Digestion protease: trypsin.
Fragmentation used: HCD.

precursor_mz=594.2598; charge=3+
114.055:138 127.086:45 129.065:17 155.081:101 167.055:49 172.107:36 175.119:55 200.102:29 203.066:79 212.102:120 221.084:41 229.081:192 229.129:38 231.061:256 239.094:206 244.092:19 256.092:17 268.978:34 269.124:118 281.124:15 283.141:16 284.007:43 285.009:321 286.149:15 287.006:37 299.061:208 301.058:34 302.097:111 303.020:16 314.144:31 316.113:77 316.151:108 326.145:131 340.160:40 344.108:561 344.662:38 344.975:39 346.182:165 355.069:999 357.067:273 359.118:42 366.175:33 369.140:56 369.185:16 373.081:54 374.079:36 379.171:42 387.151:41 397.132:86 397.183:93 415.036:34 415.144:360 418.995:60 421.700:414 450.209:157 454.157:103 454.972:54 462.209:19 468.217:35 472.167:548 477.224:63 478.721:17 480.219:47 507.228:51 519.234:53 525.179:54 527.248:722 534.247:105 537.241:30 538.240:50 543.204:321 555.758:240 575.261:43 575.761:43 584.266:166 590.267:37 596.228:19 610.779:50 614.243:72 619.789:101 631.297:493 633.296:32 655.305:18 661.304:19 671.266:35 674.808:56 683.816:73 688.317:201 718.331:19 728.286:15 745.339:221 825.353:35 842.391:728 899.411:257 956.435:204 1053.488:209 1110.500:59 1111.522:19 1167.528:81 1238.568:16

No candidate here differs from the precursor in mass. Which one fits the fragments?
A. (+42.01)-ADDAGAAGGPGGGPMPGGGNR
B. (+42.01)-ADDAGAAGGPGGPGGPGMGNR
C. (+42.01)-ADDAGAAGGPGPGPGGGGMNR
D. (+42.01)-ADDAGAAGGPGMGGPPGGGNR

Option B. Matched b and y ions per candidate: 30 for A, 34 for B, 28 for C and 26 for D.

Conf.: very high
Fragment annotation: y1 = 175.119; y3 = 346.182; y4 = 477.224; y5 = 534.247; y6 = 631.297; y6^2 = 316.151; y7 = 688.317; y7^2 = 344.662; y8 = 745.339; y9 = 842.391; y9^2 = 421.700; y10 = 899.411; y10^2 = 450.209; y11 = 956.435; y11^2 = 478.721; y12 = 1053.488; y12^2 = 527.248; y13 = 1110.500; y13^2 = 555.758; y14 = 1167.528; y14^2 = 584.266; y15 = 1238.568; y15^2 = 619.789; y16^2 = 655.305; y17^2 = 683.816; b1 = 114.055; b2 = 229.081; b3 = 344.108; b4 = 415.144; b5 = 472.167; b6 = 543.204; b7 = 614.243; b8 = 671.266; b9 = 728.286; y14-17^2 = 575.761; b4-18 = 397.132; b5-18 = 454.157; b7-18 = 596.228; a3 = 316.113; a4 = 387.151; int. GP-28 = 127.086; int. AG = 129.065; int. GP = 155.081; int. AGA = 200.102; int. DD-28 = 203.066; int. GGP = 212.102; int. DD = 231.061; int. DAG = 244.092; int. GGPG = 269.124; int. AGGP = 283.141; int. DDA = 302.097; int. DDAG = 359.118; int. PGGPG = 366.175